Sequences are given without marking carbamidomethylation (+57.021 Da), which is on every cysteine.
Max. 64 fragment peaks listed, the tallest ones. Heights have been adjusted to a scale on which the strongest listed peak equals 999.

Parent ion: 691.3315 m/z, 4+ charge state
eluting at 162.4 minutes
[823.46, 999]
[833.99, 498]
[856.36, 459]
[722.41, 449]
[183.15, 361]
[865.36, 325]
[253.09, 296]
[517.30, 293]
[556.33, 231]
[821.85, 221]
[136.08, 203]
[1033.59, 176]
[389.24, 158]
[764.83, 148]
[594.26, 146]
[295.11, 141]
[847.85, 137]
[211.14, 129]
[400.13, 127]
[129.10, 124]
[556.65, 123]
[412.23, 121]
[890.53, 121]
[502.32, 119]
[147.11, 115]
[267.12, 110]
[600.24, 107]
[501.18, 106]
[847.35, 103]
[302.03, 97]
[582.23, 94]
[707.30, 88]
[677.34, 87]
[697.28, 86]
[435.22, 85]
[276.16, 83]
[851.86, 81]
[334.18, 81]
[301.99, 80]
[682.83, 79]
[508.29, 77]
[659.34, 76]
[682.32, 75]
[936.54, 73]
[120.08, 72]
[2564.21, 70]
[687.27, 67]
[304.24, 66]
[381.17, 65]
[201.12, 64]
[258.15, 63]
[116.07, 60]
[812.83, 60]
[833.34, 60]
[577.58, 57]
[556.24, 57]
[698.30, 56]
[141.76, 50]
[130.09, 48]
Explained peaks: 147.11 -> y1, 276.16 -> y2, 389.24 -> y3, 502.32 -> y4, 722.41 -> y6, 823.46 -> y7, 412.23 -> y7²⁺, 936.54 -> y8, 1033.59 -> y9, 517.30 -> y9²⁺, 253.09 -> b2, 400.13 -> b3, 501.18 -> b4, 600.24 -> b5, 687.27 -> b6, 707.30 -> b12²⁺, 764.83 -> b13²⁺, 821.85 -> b15²⁺, 865.36 -> b16²⁺, 129.10 -> y1-H2O, 130.09 -> y1-NH3, 258.15 -> y2-H2O, 508.29 -> y9-H2O²⁺, 582.23 -> b5-H2O, 698.30 -> b12-H2O²⁺, 812.83 -> b15-H2O²⁺, 856.36 -> b16-H2O²⁺, 183.15 -> int PI-CO, 201.12 -> int TV, 211.14 -> int PI, 334.18 -> int GYL, 435.22 -> int ITGY, 136.08 -> Imm-Y
Call: DHM(ox)TVSW(diox)KPPADDGGSPITGYLLEK (favoured)

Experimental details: The sample was prepared from Homo sapiens. The sample: run type: pooled QC; method: Q Exactive HF-X, label-free data-dependent acquisition, unfractionated. The protease here was trypsin. The fragmentation method was HCD.